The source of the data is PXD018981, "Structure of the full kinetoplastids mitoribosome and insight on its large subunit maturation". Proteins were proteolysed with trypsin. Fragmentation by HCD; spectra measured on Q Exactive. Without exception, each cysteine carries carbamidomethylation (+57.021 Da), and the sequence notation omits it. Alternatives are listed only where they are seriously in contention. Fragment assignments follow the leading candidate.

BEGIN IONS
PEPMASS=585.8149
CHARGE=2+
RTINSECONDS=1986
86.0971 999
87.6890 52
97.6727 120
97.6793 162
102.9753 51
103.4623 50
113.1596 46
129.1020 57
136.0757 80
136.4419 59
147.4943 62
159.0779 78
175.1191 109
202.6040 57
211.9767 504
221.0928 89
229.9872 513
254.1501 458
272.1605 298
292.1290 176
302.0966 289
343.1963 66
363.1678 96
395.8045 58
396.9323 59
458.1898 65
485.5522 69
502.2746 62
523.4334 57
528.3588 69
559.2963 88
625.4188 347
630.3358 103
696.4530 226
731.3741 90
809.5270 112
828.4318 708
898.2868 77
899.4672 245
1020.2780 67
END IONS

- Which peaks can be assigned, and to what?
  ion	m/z
y1	175.1191
y4	559.2963
y5	630.3358
y6	731.3741
y7	828.4318
y8	899.4672
b2	159.0779
b3	272.1605
b4	343.1963
b3-H2O	254.1501
immonium L/I	86.0971

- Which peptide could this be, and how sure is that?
  ASIAPTAQQQR
Certainty: firm, 99%